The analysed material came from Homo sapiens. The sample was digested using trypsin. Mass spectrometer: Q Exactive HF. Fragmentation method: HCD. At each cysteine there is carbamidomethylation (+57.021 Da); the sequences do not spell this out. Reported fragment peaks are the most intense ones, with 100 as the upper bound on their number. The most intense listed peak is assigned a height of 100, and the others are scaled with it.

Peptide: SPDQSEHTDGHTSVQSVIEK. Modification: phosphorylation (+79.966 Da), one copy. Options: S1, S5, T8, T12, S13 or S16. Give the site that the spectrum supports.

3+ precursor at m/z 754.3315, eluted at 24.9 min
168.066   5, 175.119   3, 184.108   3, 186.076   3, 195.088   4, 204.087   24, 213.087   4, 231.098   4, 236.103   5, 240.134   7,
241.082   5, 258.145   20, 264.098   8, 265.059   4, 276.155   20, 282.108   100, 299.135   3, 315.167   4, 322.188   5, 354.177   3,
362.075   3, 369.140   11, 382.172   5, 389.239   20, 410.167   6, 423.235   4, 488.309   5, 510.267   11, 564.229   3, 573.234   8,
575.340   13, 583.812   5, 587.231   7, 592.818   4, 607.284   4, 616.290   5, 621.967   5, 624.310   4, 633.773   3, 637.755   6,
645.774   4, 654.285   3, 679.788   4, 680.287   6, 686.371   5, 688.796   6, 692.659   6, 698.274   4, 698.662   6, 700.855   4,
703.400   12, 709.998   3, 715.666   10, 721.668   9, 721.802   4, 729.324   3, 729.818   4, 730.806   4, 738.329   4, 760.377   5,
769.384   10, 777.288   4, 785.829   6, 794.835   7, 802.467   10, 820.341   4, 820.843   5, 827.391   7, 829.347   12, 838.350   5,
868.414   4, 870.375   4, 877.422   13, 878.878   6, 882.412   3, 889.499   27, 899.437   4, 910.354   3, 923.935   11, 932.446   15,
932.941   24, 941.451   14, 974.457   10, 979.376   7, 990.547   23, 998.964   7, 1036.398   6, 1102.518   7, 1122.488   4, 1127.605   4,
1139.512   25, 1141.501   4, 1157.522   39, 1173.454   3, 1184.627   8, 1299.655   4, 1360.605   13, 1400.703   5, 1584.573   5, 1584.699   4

The modification lies on S1, hence S[Phospho]PDQSEHTDGHTSVQSVIEK. ion(s): y16^2 at 877.422, y17^2 at 941.451 and y18^2 at 998.964 | fits: S1 | does not fit: S5. The ions y14^2 at 769.384, y16^2 at 877.422 and y17^2 at 941.451 fit S1 and not T8. Modification at S1 explains y16^2 at 877.422, y17^2 at 941.451 and y9 at 990.547; modification at T12 does not.

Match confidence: 0.99
Assignments: y2 (276.155), y3 (389.239), y4 (488.309), y5 (575.340), y6 (703.400), y7 (802.467), y8 (889.499), y9 (990.547), y10 (1127.605), y11 (1184.627), y11^2 (592.818), y12 (1299.655), y13 (1400.703), y13^2 (700.855), y14^2 (769.384), y16^2 (877.422), y17^2 (941.451), y18^2 (998.964), y19^3 (698.662), b2 (265.059), y2-H2O (258.145), y6-NH3 (686.371), y11-H2O^2 (583.812), y14-H2O^2 (760.377), y16-H2O^2 (868.414), y17-H2O^2 (932.446), y17-NH3^2 (932.941), b3-H3PO4 (282.108), b3-H2O (362.075), b4-H3PO4 (410.167), b9-H3PO4 (979.376), b10-H3PO4 (1036.398), b11-H3PO4 (1173.454), b11-H3PO4^2 (587.231), b12-H3PO4^2 (637.755), b14-H3PO4^2 (730.806), b15-H3PO4^2 (794.835), b16-H3PO4^2 (838.350), parent-H3PO4^3 (721.668), int GH (195.088), int PD (213.087), int SVQ (315.167)